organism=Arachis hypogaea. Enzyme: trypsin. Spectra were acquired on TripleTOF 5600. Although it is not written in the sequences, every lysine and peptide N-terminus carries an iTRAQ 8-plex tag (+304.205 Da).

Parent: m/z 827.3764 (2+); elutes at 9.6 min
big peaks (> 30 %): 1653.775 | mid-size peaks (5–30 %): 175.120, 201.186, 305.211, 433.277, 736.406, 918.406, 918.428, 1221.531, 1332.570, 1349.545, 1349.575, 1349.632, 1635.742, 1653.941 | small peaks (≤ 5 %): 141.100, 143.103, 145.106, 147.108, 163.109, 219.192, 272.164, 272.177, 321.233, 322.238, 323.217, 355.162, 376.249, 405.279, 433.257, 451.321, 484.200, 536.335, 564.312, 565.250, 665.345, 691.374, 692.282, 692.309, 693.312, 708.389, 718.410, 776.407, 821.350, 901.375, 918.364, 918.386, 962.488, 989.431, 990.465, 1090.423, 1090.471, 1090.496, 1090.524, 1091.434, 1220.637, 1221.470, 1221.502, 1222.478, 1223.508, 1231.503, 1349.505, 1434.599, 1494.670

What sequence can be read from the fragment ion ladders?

Precursor m/z = 827.3764, charge = 2+, neutral mass = 1652.738 Da.

y series read C-terminus first; origin at water plus a proton (19.018):
y1 175.120: +156.102 = R
y ion 692.309: +517.189 = unidentified residues
y ion 821.350: +129.041 = E
y ion 918.406: +97.056 = P
y ion 989.431: +71.025 = A
y ion 1090.471: +101.040 = T
y ion 1221.531: +131.060 = M
Whole peptide (MH+) minus the last y ion: 432.21 = Q with the terminal +304.21

b series, reading in from the N-terminus, initial value a proton (1.007):
b1 433.277: +432.270 = Q with the terminal +304.21
b2 564.312: +131.035 = M
b4 736.406: +172.094 = a gap that could be A + T
b6 962.488: +226.082 = a gap that could be E + P

Putting the steps together: QMTAPE<517.189>R. This is not a full sequence.

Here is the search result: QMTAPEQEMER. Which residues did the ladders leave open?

517.189 Da is QEME, whose residues add up to 517.184.
Calculated mass 1652.780 Da; observed 1652.738 Da.

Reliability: firm
Interpreted peaks:
175.120 y1
405.279 a1
433.277 b1
564.312 b2
692.309 y5
736.406 b4
821.350 y6
901.375 y7-NH3
918.406 y7
962.488 b6
989.431 y8
1090.471 y9
1221.531 y10